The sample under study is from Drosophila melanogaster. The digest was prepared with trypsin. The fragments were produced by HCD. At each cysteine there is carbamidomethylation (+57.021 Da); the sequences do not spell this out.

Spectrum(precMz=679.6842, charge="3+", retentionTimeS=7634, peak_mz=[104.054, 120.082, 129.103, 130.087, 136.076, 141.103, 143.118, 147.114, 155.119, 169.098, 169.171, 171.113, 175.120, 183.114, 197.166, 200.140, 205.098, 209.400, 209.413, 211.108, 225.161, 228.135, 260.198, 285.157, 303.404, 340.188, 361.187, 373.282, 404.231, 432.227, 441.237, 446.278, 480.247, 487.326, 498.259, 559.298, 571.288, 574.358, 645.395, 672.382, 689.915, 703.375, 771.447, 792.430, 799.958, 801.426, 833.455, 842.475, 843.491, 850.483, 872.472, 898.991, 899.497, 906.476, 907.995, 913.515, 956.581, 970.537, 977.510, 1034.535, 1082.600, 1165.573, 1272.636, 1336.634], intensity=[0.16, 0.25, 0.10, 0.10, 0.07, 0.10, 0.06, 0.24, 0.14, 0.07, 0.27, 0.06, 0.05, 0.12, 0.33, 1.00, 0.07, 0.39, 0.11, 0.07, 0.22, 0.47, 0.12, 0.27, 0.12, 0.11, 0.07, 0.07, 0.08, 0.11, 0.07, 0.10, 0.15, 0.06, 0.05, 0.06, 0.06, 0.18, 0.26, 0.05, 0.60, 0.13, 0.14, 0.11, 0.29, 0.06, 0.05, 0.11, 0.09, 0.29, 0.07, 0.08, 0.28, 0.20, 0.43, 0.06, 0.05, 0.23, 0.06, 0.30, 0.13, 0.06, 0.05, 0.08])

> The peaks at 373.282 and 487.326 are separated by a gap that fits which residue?
The gap comes to 114.044. The residue that fits is asparagine (N), residue mass 114.043.

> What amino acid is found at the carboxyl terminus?
That is lysine (K).

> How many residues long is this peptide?
20 residues long.

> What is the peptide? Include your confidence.
NIGFVGLGNMGANM(+15.99)ASNLIK - very high, 99%

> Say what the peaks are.
147.114 y1, 260.198 y2, 373.282 y3, 487.326 y4, 574.358 y5, 645.395 y6, 792.430 y7, 906.476 y8, 977.510 y9, 1034.535 y10, 1165.573 y11, 1336.634 y13, 228.135 b2, 285.157 b3, 432.227 b4, 872.472 b9, 129.103 y1-18, 130.087 y1-17, 842.475 y8-64, 913.515 y9-64, 970.537 y10-64, 1272.636 y13-64, 211.108 b2-17, 571.288 b6-17, 200.140 a2, 404.231 a4, 143.118 IG-28 internal, 171.113 IG internal, 205.098 GF internal, 361.187 GFVG internal, 104.054 M immonium, 120.082 F immonium

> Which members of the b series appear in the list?
b2, b3, b4 and b9.